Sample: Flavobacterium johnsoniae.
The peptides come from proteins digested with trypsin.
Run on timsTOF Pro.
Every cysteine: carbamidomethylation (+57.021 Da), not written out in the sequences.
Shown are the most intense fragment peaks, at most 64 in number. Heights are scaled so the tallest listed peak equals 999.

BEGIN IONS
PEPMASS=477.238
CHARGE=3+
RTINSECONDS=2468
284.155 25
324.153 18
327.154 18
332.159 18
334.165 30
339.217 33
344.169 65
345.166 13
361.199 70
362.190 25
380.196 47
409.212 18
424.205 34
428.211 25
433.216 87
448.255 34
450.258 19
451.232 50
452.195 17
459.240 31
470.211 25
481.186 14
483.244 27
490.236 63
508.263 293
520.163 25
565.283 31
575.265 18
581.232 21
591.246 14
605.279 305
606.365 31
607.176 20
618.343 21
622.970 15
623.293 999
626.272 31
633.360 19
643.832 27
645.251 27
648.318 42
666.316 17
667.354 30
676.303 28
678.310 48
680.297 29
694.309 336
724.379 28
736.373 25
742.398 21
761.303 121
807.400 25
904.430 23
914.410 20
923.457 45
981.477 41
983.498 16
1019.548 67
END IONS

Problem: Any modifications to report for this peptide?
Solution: No, none.

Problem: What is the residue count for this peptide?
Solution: 12 residues long.

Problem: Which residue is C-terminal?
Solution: It is arginine (R).

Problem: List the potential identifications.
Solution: EIHAGDALDFWR
How sure: very strong

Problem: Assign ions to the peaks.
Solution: 361.20 [y2], 508.26 [y3], 623.29 [y4], 736.37 [y5], 490.24 [y8^2], 380.20 [b3], 451.23 [b4], 694.31 [b7], 807.40 [b8], 344.17 [y2-17], 433.22 [b4-18], 605.28 [b6-18], 676.30 [b7-18], 904.43 [b9-18], 666.32 [a7]